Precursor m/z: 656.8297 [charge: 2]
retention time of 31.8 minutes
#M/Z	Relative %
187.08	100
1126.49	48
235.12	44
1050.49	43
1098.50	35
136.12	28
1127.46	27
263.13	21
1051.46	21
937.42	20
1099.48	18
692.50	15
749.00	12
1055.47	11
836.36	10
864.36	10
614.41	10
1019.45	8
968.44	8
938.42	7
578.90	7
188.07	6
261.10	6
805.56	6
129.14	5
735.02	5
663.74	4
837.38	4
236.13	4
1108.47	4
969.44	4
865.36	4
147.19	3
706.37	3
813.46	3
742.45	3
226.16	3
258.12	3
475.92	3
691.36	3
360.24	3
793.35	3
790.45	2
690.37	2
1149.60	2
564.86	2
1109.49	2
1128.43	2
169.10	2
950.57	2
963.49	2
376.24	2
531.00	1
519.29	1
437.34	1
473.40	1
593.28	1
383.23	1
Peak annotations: y2 at 187.08; b10 at 1126.49; a2 at 235.12; y10 at 1050.49; a10 at 1098.50; b10 isotope at 1127.46; b2 at 263.13; y10 isotope at 1051.46; y9 at 937.42; b9 at 1055.47; y8 at 836.36; b8 at 968.44; y9 isotope at 938.42; y8 isotope at 837.38; b10-18 at 1108.47; b8 isotope at 969.44; y3 at 258.12; b6 at 690.37; y11 at 1149.60; y2-18 at 169.10; b3 at 376.24
Candidate: YVLTGRYDSAPA
Conf.: 99%
Modifications: none
Formula: C59H89N15O19
Monoisotopic mass: 1311.6459 Da
Mass error: -0.8 ppm
Explained intensity: 68%
Protein match: Streptavidin (P22629)
Species: Streptomyces avidinii
Precursor neutral mass: 1311.645 Da
Stretches of unproven order: G5-R6, Y7-D8, P11-A12

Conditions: The digest was prepared with trypsin. MS instrument: Orbitrap Fusion | fragmentation: HCD. Fragment m/z values are accurate only to about 0.5.